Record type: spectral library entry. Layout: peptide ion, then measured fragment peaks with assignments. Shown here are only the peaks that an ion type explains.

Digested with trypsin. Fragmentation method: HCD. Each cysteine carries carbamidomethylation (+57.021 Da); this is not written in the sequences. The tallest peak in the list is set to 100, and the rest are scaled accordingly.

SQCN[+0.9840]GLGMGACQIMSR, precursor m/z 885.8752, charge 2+
133.043=15 <imm. C(cam)>
175.119=16 <y1>
198.087=4 <b2-H2O>
199.071=8 <b2-NH3>
216.098=40 <b2>
228.135=3 <internal-GLG>
262.151=17 <y2>
276.065=4 <internal-CN[+0.9840]>
289.097=6 <internal-QC>
333.087=14 <internal-CN[+0.9840]G>
359.103=3 <b3-NH3>
376.128=12 <b3>
393.192=32 <y3>
446.171=6 <internal-CN[+0.9840]GL>
506.276=15 <y4>
634.336=12 <y5>
643.254=4 <b6-H2O>
700.276=3 <b7-H2O>
769.322=5 <y14-H2O 2+>
778.321=10 <y14 2+>
794.365=19 <y6>
833.852=3 <y15-NH3 2+>
865.401=15 <y7>
922.423=77 <y8>
1053.465=29 <y9>
1093.459=5 <y10-NH3>
1110.485=100 <y10>
1223.572=25 <y11>
1280.591=28 <y12>
1377.605=3 <y13-H2O>
1378.598=6 <y13-NH3>
1395.619=36 <y13>
1538.636=5 <y14-NH3>
1555.652=28 <y14>
Conf.: high

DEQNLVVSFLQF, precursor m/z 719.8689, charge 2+
101.072=33 <imm. Q>
102.056=12 <imm. E>
120.081=100 <imm. F>
166.087=18 <y1>
217.082=11 <a2>
245.077=11 <b2>
276.134=45 <y2-H2O>
277.117=33 <y2-NH3>
294.145=20 <y2>
316.166=10 <internal-VSF-H2O>
334.175=12 <internal-VSF>
348.194=19 <internal-SFL>
373.137=12 <b3>
390.205=9 <y3-NH3>
407.224=7 <y3>
487.175=20 <b4>
600.260=25 <b5>
699.331=9 <b6>
Conf.: high

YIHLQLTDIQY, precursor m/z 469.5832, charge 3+
101.072=37 <imm. Q>
110.072=25 <imm. H>
136.076=100 <imm. Y>
182.081=82 <y1>
197.129=4 <internal-LT-H2O>
199.071=3 <internal-TD-H2O>
201.123=13 <internal-DI-CO>
215.139=2 <internal-LT>
217.082=8 <internal-TD>
223.155=5 <internal-IH-CO>
229.119=3 <internal-DI>
242.150=8 <internal-LQ>
249.160=7 <a2>
251.150=13 <internal-IH>
292.129=9 <y2-H2O>
293.112=22 <y2-NH3>
328.183=5 <b5 2+>
364.234=3 <internal-IHL>
379.210=7 <internal-HLQ>
396.201=5 <b3-H2O>
414.214=42 <b3>
426.241=3 <b7-H2O 2+>
483.757=3 <b8-H2O 2+>
492.294=6 <internal-IHLQ>
499.303=4 <a4>
527.299=16 <b4>
627.359=2 <a5>
638.328=2 <b5-NH3>
655.357=29 <b5>
740.443=3 <a6>
768.440=15 <b6>
966.498=5 <b8-H2O>
984.517=32 <b8>
Conf.: high

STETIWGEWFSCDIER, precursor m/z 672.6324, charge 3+
159.092=88 <imm. W>
161.092=11 <a2>
171.077=14 <b2-H2O>
175.119=27 <y1>
189.087=18 <b2>
373.150=19 <internal-WGE>
401.166=20 <b4-H2O>
417.245=27 <y3>
419.176=11 <b4>
514.252=11 <b5-H2O>
532.276=19 <y4>
692.304=31 <y5>
779.335=100 <y6>
849.892=12 <y13 2+>
926.400=51 <y7>
1112.470=14 <y8>
1298.550=13 <y10>
Conf.: high